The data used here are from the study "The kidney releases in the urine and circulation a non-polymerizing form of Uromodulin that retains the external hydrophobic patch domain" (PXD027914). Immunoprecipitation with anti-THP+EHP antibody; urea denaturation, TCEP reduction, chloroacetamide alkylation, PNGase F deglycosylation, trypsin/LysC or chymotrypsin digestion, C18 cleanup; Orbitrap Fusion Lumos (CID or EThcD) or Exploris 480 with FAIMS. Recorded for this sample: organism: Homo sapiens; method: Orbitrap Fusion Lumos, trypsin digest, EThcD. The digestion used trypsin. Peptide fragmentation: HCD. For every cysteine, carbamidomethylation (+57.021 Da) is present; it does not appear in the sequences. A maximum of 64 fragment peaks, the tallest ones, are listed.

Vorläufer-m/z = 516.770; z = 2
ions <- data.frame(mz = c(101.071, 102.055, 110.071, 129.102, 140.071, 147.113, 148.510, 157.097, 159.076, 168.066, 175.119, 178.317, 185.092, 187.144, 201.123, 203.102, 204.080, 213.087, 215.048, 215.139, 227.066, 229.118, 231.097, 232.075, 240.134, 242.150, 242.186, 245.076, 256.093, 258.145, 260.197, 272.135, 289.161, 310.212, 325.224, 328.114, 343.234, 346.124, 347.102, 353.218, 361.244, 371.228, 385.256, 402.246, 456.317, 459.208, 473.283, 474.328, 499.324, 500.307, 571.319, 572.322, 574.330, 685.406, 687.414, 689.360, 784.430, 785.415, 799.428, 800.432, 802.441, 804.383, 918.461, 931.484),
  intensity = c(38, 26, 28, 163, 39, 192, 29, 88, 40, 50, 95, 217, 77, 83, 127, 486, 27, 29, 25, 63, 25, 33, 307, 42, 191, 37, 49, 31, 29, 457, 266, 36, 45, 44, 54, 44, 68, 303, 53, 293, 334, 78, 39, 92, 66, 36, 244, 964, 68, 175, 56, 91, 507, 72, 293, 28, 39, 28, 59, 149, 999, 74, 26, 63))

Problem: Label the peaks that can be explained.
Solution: 102.06 is imm E, 175.12 is y1, 187.14 is internal LT-CO, 201.12 is internal DL-CO, 203.10 is a2, 213.09 is b2-H2O, 215.14 is internal LT, 227.07 is internal ED-H2O, 229.12 is internal DL, 231.10 is b2, 245.08 is internal ED, 272.14 is y2-NH3, 289.16 is y2, 328.11 is b3-H2O, 346.12 is b3, 402.25 is y3, 459.21 is b4, 473.28 is y4, 574.33 is y5, 687.41 is y6, 784.43 is y7-H2O, 785.42 is y7-NH3, 802.44 is y7, 931.48 is y8

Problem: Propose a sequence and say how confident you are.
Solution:
  TEDLTALNR	0.99

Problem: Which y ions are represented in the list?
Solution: y1, y2, y3, y4, y5, y6, y7 and y8.

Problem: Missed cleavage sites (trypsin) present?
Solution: There are none.

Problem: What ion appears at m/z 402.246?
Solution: The ion at m/z 402.246 is y3, corresponding to the last 3 residues (LNR), charge 1+.

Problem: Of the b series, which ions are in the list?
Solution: b2, b3 and b4.